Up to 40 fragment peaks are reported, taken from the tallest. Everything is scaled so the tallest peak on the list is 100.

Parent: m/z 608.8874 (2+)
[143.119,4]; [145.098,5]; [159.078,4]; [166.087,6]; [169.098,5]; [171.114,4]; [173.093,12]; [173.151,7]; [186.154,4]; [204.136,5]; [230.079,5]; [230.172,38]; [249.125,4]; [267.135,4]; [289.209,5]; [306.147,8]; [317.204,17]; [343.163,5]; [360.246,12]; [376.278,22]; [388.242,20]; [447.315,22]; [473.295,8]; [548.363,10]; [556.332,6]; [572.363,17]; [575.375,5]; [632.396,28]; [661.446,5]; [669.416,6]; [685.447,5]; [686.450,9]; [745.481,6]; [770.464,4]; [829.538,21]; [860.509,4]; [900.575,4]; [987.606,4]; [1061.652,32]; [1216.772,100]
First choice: [+229.1629]-SAPALTAK[+229.1629]
Probability: 0.99
Next best: -
Modified residues: a TMT 6/10/11-plex tag on the N-terminus and a TMT 6/10/11-plex tag on K8; Formula: C49[13C]8H99N11[15N]2O15; Error: +0.8 ppm; Matched intensity: 59%; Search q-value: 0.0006; Source protein: Pyruvate kinase (pyk1, Q0KE55); Species: Cupriavidus necator; Observed mass: 1215.760 Da; Peptide ends: one end was not made by the enzyme
Ions assigned:
230.172  intact tag
289.209  a1
317.204  b1
360.246  a2
376.278  y1
388.242  b2
447.315  y2
548.363  y3
556.332  b4
661.446  y4
669.416  b5
770.464  b6
829.538  y6
900.575  y7
1216.772  prec

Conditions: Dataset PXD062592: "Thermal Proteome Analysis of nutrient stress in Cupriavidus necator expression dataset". Sample: Cupriavidus necator H16. Recorded for this sample: strain: H16; material: cells. Enzyme used for proteolysis: trypsin. The measurements were made on Q Exactive. The software merged each recognised isotope cluster into one peak at charge 1.